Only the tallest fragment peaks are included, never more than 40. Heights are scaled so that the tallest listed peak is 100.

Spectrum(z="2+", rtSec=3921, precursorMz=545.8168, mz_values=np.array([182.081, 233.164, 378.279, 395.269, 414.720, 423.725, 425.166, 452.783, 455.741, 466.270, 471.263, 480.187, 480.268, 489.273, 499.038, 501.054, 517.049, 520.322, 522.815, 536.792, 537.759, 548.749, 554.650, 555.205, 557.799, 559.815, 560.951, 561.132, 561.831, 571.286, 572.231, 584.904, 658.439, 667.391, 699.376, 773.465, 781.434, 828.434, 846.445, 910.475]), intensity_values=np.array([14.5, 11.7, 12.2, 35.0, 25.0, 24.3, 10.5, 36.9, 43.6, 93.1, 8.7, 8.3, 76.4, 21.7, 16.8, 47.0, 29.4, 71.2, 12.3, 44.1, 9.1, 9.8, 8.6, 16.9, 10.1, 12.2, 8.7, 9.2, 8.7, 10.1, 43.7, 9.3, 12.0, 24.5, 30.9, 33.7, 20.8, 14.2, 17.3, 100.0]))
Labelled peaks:
- y6 2+, 395.269
- b7-H2O 2+, 414.720
- b7 2+, 423.725
- y7 2+, 452.783
- b8-H2O 2+, 471.263
- b8 2+, 480.268
- b5, 571.286
- b6, 699.376
- b7-H2O, 828.434
- b7, 846.445
Peptide: GEDLRKFIL - 0.99
Elemental formula: C50H83N13O14
Error: +0.7 ppm
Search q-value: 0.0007
Protein: Headcase protein homolog (HECA, Q9UBI9)
Residues: 377-385
Observed mass: 1089.619 Da

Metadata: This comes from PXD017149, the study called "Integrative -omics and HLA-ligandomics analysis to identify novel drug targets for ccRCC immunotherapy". The sample comes from Homo sapiens. HLA class I (W6/32) and class II (Tü39, L243) peptide complexes immunoaffinity purified from tissue; peptides analysed by reversed-phase nanoLC-MS/MS on LTQ Orbitrap, five technical replicates per sample; Proteome Discoverer search, unspecific cleavage, 5% FDR. The sample: material: tumor tissue; clinical group: clear cell renal cell carcinoma; extract: HLA class I peptides (W6/32 immunoprecipitation). Which protease was used? None; the peptides were measured undigested. Precursors were fragmented using CID; instrument: LTQ Orbitrap.